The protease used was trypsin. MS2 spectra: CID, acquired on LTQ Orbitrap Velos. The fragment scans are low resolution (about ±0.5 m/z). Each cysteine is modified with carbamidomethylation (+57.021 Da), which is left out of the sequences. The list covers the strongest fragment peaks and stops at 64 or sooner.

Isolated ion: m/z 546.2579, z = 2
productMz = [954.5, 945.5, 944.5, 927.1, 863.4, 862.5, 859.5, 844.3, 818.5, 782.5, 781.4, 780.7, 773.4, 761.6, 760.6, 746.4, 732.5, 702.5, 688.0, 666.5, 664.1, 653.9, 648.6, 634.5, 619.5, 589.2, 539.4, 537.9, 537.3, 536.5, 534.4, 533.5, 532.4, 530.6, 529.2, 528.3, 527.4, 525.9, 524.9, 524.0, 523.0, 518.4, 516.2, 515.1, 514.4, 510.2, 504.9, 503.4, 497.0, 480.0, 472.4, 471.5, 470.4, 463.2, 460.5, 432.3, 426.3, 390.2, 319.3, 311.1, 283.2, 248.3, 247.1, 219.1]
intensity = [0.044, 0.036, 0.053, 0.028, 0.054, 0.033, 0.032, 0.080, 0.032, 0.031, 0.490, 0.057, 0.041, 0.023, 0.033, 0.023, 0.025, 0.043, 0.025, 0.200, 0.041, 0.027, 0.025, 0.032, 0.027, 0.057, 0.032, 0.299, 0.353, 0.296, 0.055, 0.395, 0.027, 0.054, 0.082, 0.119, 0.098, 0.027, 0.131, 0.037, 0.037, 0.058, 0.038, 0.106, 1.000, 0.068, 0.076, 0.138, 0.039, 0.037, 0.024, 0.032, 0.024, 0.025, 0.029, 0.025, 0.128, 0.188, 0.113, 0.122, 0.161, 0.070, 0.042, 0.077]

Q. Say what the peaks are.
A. 248.3 is y2 +TK, 319.3 is y3 +A, 390.2 is y4 +A, 503.4 is y5 +L, 666.5 is y6 +Y, 781.4 is y7 +D, 944.5 is y8 +Y, 311.1 is b2 +M[Oxidation]Y, 426.3 is b3 +D, 589.2 is b4 +Y, 702.5 is b5 +L, 773.4 is b6 +A, 844.3 is b7 +A, 283.2 is a2, 537.3 is precursor-H2O 2+, 782.5 is y7 isotope

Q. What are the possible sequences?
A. M[Oxidation]YDYLAATK - 0.99

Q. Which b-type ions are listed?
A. b2, b3, b4, b5, b6 and b7.